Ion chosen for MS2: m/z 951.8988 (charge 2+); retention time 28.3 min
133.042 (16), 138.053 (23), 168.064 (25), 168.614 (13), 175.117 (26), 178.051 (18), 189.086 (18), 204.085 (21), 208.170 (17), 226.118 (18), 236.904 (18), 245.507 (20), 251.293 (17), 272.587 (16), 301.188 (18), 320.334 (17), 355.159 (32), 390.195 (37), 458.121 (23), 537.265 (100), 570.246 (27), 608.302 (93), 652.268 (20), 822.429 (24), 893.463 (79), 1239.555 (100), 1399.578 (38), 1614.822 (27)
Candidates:
- STEDAC[+57.0215]GC[+57.0215]EATLAFQDK	very high
Formula: C76H119N21O32S2
Monoisotopic mass: 1901.7771 Da
Precursor mass error: +3.1 ppm
Intensity explained: 56%
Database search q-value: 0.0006
Protein match: Matrilin-3 (MATN3, O15232)
Neutral mass: 1901.783 Da
Residues the ladder does not order: S1-T2, E3-A5, G7-E9, T11-L12, Q15-K17
Assignments: 133.04 is immonium C(cam), 189.09 is b2, 390.20 is y3, 537.27 is y4, 608.30 is y5, 822.43 is y7, 893.46 is y8, 1239.56 is y11, 1399.58 is y12

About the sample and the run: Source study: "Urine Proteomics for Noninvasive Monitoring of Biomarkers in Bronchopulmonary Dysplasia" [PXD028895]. The material is from Homo sapiens. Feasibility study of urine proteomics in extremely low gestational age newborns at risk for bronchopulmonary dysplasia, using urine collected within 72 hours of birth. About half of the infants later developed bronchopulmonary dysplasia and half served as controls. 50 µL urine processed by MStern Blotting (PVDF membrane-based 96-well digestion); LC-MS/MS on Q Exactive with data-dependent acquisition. The sample: material: urine; time: within 72 hours of birth; extract: MStern Blotting tryptic digest. The peptides result from digestion with trypsin. The mass spectrometer used was Q Exactive, with HCD as the fragmentation method.